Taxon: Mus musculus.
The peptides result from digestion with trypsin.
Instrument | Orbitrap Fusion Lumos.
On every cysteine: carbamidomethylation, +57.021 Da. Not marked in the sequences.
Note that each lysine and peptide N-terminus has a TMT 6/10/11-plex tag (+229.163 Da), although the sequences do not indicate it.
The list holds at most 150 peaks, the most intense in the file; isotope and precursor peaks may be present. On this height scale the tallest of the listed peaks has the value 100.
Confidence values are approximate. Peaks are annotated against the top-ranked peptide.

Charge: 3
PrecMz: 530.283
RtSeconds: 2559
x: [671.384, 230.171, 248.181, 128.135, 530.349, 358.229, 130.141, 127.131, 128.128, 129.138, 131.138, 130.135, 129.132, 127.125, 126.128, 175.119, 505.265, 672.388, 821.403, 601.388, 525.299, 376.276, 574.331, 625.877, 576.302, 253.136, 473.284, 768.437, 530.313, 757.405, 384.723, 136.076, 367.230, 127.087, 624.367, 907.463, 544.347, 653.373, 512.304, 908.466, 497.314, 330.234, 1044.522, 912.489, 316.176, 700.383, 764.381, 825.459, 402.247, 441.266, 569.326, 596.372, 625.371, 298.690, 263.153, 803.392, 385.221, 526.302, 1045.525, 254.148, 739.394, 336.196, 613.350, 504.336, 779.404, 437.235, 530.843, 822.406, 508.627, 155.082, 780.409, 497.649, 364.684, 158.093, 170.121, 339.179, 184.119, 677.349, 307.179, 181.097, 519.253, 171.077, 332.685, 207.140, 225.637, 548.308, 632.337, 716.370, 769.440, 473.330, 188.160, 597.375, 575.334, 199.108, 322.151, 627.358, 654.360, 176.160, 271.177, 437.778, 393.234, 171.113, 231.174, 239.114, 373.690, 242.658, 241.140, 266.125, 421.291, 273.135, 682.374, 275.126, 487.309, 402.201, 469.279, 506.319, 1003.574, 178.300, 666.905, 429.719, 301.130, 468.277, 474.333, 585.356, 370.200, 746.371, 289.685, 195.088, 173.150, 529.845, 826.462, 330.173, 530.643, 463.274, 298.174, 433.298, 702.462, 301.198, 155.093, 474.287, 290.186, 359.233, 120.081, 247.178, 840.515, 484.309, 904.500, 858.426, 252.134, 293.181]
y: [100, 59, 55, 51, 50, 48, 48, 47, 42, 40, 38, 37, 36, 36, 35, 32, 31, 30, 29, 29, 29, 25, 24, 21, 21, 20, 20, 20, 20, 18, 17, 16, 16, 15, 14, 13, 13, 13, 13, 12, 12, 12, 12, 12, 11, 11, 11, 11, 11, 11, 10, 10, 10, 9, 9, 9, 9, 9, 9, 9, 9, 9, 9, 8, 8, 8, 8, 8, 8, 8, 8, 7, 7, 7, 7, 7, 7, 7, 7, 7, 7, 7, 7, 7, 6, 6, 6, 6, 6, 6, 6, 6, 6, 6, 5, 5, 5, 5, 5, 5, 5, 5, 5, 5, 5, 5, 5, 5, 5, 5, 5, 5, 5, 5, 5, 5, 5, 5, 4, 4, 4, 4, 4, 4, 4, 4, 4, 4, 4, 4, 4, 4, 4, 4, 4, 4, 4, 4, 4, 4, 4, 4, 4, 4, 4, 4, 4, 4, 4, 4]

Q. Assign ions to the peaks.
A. 175.119 y1 +R | 402.247 y4 +GGL | 473.284 y5 +A | 574.331 y6 +T | 671.384 y7 +P | 336.196 y7++ | 768.437 y8 +P | 384.723 y8++ | 825.459 y9 +G | 912.489 y10 +S | 358.229 b1 +Q | 505.265 b2 +M[Oxidation] | 576.302 b3 +A | 677.349 b4 +T | 764.381 b5 +S | 821.403 b6 +G | 158.093 y1-NH3 | 271.177 y2-NH3 | 653.373 y7-H2O | 654.360 y7-NH3 | 441.266 b2-CH4SO | 512.304 b3-CH4SO | 613.350 b4-CH4SO | 700.383 b5-CH4SO | 746.371 b5-H2O | 757.405 b6-CH4SO | 803.392 b6-H2O | 330.234 a1 | 548.308 a3 | 252.134 int(GPP) | 230.171 cleaved tag | 126.128 tag reporter | 127.125 tag reporter | 127.131 tag reporter | 128.128 tag reporter | 128.135 tag reporter | 129.132 tag reporter | 129.138 tag reporter | 130.135 tag reporter | 130.141 tag reporter | 131.138 tag reporter | 231.174 cleaved tag isotope | 359.233 b1 isotope | 385.221 y8++ isotope | 474.287 y5 isotope | 575.334 y6 isotope | 672.388 y7 isotope | 769.440 y8 isotope | 822.406 b6 isotope | 826.462 y9 isotope

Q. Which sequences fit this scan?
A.
1) QM[Oxidation]ATSGPPTAGGLR (0.99)

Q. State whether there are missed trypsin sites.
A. None were missed.

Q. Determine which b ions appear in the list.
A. b1, b2, b3, b4, b5 and b6.

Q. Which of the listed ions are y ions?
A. y1, y4, y5, y6, y7, y8, y9 and y10.